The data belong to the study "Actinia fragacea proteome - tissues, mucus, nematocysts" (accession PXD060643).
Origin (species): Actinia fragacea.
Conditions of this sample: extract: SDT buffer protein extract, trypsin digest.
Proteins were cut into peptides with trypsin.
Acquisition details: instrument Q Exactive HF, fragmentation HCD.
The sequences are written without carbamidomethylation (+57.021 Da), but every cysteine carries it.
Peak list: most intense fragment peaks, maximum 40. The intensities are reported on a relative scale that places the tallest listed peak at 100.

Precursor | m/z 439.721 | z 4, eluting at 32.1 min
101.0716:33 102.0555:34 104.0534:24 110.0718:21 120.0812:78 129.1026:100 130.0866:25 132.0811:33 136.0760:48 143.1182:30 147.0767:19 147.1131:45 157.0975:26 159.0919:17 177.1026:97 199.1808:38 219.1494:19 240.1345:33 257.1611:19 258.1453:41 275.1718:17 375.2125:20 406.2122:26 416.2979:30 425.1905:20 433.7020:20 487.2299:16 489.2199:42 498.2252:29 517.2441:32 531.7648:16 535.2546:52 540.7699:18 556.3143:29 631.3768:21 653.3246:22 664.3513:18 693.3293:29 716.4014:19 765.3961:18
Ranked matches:
1. EKEDLHDQLLEMQK 90%
Mods: none; Molecular formula: C74H122N20O27S; Calculated monoisotopic mass: 1754.8509 Da; Intensity explained: 47%; Bonds covered: 6 of 13; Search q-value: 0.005; From protein: Major antigen-like (LOC116302482, A0A6P8ILJ0); Residues the ladder does not order: E1-K2, E3-Q8
Labelled peaks:
mz,ion
101.0716,imm Q
102.0555,a1
104.0534,imm M
110.0718,imm H
129.1026,y1-H2O
130.0866,y1-NH3
147.1131,y1
240.1345,b2-H2O
257.1611,y2-H2O
258.1453,b2
275.1718,y2
406.2122,y3
425.1905,b7-H2O++
489.2199,b8-H2O++
498.2252,b8++
517.2441,y4-H2O
535.2546,y4